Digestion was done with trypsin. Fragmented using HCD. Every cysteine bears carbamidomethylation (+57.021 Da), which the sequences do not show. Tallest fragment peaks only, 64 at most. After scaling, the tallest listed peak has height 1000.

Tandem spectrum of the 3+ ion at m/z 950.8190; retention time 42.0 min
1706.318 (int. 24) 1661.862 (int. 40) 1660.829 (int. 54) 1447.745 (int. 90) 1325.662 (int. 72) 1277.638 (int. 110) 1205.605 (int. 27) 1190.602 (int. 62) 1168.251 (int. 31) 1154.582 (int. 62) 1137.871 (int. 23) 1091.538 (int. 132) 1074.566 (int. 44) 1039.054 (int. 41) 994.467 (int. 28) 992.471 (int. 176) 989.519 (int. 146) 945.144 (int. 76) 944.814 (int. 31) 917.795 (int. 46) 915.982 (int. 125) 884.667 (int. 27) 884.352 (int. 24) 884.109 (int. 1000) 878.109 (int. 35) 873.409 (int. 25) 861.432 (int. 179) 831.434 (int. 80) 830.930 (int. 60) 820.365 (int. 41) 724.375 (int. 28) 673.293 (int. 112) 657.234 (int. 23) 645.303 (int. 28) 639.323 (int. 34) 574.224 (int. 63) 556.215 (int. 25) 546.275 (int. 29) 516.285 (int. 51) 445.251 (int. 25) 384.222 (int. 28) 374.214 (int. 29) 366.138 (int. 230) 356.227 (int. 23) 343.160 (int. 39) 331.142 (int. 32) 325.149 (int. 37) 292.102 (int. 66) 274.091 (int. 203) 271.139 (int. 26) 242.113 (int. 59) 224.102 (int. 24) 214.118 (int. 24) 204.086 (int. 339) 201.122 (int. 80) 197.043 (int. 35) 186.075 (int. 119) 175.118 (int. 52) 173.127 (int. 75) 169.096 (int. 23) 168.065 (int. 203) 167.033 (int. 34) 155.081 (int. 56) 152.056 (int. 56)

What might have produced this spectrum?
{"VTPGSTCAVFGLGGVGLSVVMGCKAAGAAR": "secure, 99%"}

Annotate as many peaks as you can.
{"y28³⁺": 884.109, "y9": 861.432, "y10": 992.471, "y21²⁺": 989.519, "y11": 1091.538, "y20²⁺": 915.982, "y13": 1277.638, "y15": 1447.745, "y18²⁺ M+1": 831.434, "b2": 201.122, "precursor-NH3³⁺": 945.144, "a2": 173.127, "y28²⁺": 1325.662, "int. PGSTCA": 574.224, "y24²⁺": 1154.582, "y18²⁺": 830.930, "int. PGS": 242.113, "b18": 1660.829, "y1": 175.118, "y6": 516.285, "y29³⁺": 917.795, "y23²⁺": 1074.566, "y22²⁺": 1039.054, "int. TPGS": 343.160, "y13²⁺": 639.323, "int. CAV": 331.142, "precursor-H2O³⁺": 944.814, "y4": 374.214, "y11²⁺": 546.275, "y15²⁺": 724.375, "int. GGVG": 271.139, "b9": 873.409, "y5": 445.251, "int. GGV": 214.118, "int. PGS-H2O": 224.102}